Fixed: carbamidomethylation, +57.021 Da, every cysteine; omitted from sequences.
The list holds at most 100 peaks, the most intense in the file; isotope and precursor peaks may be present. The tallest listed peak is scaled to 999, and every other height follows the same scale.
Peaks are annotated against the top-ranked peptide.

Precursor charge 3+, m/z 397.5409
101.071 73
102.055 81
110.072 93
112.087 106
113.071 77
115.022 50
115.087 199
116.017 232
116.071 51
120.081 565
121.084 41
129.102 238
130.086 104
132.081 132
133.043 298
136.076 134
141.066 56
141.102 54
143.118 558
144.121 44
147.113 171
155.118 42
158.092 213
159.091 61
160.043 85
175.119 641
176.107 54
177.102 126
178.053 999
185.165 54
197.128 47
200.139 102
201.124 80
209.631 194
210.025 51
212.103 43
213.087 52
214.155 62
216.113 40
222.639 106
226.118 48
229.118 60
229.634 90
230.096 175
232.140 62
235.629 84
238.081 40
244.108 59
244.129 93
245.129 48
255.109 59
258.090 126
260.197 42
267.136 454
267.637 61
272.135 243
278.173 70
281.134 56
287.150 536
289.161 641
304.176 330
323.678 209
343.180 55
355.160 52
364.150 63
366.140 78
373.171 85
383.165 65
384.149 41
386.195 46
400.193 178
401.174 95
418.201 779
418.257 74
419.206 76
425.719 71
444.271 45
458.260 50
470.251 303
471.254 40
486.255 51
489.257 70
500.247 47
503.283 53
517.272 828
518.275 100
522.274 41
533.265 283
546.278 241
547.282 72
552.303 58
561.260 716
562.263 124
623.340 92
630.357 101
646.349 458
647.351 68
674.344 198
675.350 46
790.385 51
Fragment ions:
102.055 → E immonium
112.087 → R-NH3 immonium
120.081 → F immonium
121.084 → F immonium M+1
133.043 → C(cam) immonium
158.092 → y1-NH3
175.119 → y1
201.124 → int(VE-CO)
229.118 → int(VE)
230.096 → int(PC-CO)
258.090 → int(PC)
272.135 → y2-NH3
281.134 → b4 2+
287.150 → b2-NH3
289.161 → y2
304.176 → b2
400.193 → y3-H2O
401.174 → y3-NH3
418.201 → y3
419.206 → y3 M+1
500.247 → y4-NH3
517.272 → y4
518.275 → y4 M+1
522.274 → y8 2+
533.265 → a4
561.260 → b4
562.263 → b4 M+1
630.357 → y5
646.349 → a5
647.351 → a5 M+1
674.344 → b5
675.350 → b5 M+1
790.385 → y6
Leading candidate: FRPCIVENR
Match confidence: secure, 99%
Next best: none
Modifications: only the fixed ones
Chemical formula: C51H83N17O14S
Monoisotopic mass: 1189.6026 Da
Error: -1.5 ppm
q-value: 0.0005
Precursor neutral mass: 1189.601 Da
Order not shown by the fragments: none
Likely co-fragmented peptide: KDEICGAGWR [z=3] - b2 244.129, b3 373.171, b4 486.255, y4 489.257, y5 546.278

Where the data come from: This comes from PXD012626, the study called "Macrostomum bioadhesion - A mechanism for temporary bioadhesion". The sample material stems from Macrostomum lignano. Conditions of this sample: strain: DV1; material: adhesive footprints. Peptides were generated by digestion with trypsin. Peptides were fragmented with HCD and the spectra were recorded on Q Exactive.